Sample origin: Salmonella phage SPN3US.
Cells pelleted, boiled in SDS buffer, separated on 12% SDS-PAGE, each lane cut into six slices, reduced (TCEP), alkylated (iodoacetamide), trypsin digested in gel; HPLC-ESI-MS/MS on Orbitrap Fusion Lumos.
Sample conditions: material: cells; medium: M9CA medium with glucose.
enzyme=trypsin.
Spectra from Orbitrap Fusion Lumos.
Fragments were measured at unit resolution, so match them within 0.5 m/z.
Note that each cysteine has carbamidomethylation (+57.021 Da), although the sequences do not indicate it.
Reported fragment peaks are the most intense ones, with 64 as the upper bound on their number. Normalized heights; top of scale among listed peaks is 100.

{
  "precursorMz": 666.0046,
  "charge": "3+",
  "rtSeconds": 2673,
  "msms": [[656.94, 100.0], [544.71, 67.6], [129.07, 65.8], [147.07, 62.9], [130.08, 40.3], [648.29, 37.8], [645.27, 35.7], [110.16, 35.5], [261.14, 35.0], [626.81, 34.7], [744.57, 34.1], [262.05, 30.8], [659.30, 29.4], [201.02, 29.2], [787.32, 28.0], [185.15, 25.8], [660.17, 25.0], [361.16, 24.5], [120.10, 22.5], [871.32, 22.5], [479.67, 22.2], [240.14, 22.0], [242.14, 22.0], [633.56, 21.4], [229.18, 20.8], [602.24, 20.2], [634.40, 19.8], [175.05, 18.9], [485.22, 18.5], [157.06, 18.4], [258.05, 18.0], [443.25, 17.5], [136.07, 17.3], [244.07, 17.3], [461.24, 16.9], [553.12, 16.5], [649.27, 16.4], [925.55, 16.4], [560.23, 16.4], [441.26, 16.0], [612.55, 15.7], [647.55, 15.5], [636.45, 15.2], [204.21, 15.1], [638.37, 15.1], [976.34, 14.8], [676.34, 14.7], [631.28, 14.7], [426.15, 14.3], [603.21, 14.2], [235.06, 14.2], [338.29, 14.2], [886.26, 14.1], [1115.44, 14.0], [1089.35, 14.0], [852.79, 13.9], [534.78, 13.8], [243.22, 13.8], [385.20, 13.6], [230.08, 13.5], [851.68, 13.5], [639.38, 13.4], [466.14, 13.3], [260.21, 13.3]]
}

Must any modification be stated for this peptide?
None.

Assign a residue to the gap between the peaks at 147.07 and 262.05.
The peaks are 114.98 apart, matching aspartate (D) with residue mass 115.03.

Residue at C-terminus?
It is lysine (K).

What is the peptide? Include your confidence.
RNTASEQVTQHVHFVDK
Conf.: very high, 99%

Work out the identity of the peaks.
ion	m/z
immonium H	110.16
immonium F	120.10
a(1) or y(1)-H2O	129.07
b(2)++	136.07
y(1)	147.07
y(2)-H2O	244.07
y(2)	262.05
y(3)	361.16
b(4)-NH3	426.15
b(4)	443.25
b(9)-H2O++	485.22
b(11)++	626.81
a(6)	631.28
y(5)	645.27
b(6)	659.30
b(12)++	676.34
b(13)++ or y(6)	744.57
b(7)	787.32
b(16)++	925.55
b(10)	1115.44

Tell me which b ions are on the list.
b2, b4, b6, b7, b10, b11, b12 and b16.